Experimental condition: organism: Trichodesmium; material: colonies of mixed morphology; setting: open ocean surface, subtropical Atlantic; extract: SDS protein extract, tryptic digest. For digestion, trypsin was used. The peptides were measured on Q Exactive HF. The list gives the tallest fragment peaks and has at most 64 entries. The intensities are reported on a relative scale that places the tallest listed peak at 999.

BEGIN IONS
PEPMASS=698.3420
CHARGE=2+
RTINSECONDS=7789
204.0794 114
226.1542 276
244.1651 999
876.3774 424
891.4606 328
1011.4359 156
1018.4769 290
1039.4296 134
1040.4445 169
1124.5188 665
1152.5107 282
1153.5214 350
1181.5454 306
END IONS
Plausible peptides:
1. LTYYTPDYIPK + a sodium ion in place of a proton (+21.982 Da) (site open) [90%]
What each peak is: 226.1542 y2-18, 244.1651 y2, 876.3774 b7, 1011.4359 a8, 1018.4769 y8, 1039.4296 b8, 1124.5188 a9, 1152.5107 b9, 1153.5214 b9 isotope, 1181.5454 y9